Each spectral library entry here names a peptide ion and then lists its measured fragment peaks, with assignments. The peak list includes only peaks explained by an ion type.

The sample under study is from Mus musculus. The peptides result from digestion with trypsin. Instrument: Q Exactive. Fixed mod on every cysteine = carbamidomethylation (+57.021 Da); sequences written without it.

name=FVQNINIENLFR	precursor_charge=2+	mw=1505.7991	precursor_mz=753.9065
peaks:
120.081	92 = immonium F
158.092	5 = y1-17
175.119	29 = y1
200.139	11 = VQ-28 internal
219.149	78 = a2
226.082	15 = EN-18 internal
228.133	26 = VQ internal
243.108	38 = QN internal
244.092	3 = EN internal
247.144	21 = b2
305.159	5 = y2-17
322.188	16 = y2
342.176	9 = VQN internal
356.192	6 = QNI internal
375.202	28 = b3
435.271	3 = y3
455.259	3 = VQNI internal
472.218	5 = b4-17
489.242	10 = b4
532.287	5 = y4-17
549.315	30 = y4
602.328	9 = b5
621.828	11 = y10-18(2+)
660.346	4 = y5-18
678.355	46 = y5
791.442	29 = y6
888.453	12 = y7-17
905.482	100 = y7
1018.569	33 = y8
1115.591	9 = y9-17
1132.610	46 = y9
1243.646	12 = y10-17
ID confidence: 0.99

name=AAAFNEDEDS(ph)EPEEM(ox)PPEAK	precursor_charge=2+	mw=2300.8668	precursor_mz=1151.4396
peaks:
120.081	15 = immonium F
129.102	7 = y1-18
130.086	2 = y1-17
143.081	8 = b2
147.113	4 = y1
195.112	4 = PP internal
214.118	18 = b3
218.150	10 = y2
226.081	2 = NE-18 internal
227.102	6 = EP internal
244.093	8 = NE internal
262.117	6 = FN internal
298.140	2 = PEA internal
324.156	9 = PPE internal
329.181	3 = y3-18
333.157	2 = AFN internal
347.192	2 = y3
359.118	2 = NED internal
360.101	2 = DED internal
395.193	7 = PPEA internal
444.244	18 = y4
458.202	4 = b5-17
462.197	2 = AFNE internal
503.180	3 = PEEM(ox) internal
506.189	2 = FNED internal
523.289	15 = y5-18
541.297	100 = y5
587.242	2 = b6-17
604.271	3 = b6
624.333	6 = y6-64
688.333	10 = y6
799.359	2 = y7-18
817.373	2 = y7
882.415	2 = y8-64
1043.471	19 = y9
1356.566	3 = y12-98
ID confidence: 0.99